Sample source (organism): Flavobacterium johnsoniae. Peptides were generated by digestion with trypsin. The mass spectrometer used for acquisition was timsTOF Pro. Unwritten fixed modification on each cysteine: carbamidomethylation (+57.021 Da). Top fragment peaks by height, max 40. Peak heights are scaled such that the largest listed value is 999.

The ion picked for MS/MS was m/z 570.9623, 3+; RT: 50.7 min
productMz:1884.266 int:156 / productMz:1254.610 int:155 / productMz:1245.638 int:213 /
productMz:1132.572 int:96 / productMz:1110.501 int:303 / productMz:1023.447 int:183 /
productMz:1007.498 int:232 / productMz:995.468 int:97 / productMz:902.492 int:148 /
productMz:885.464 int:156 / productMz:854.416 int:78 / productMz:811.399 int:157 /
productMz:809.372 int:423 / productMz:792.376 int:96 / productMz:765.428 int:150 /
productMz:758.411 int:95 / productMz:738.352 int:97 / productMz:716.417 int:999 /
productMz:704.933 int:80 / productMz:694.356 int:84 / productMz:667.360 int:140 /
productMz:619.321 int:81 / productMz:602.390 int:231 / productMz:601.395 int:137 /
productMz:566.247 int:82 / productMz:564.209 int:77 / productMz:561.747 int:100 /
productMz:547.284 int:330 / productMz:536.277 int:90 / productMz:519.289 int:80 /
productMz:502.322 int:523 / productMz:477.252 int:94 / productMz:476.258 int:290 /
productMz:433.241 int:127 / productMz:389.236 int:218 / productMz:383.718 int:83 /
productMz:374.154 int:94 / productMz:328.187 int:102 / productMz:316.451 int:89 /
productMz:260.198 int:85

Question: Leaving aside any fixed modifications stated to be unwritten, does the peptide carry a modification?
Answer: Negative.

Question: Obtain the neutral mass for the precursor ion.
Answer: 1709.865 Da. Working: subtract the proton mass 1.00728 from the m/z, then multiply by 3.

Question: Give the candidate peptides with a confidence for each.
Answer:
- AKFEAFDWDVLEIK - 99%

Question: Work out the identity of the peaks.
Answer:
* 260.198 = y2
* 328.187 = int(DVL)
* 389.236 = y3
* 476.258 = b4
* 502.322 = y4
* 519.289 = a5
* 547.284 = b5
* 564.209 = int(FDWD)
* 601.395 = y5
* 694.356 = b6
* 716.417 = y6
* 809.372 = b7
* 885.464 = y7-NH3
* 902.492 = y7
* 995.468 = b8
* 1110.501 = b9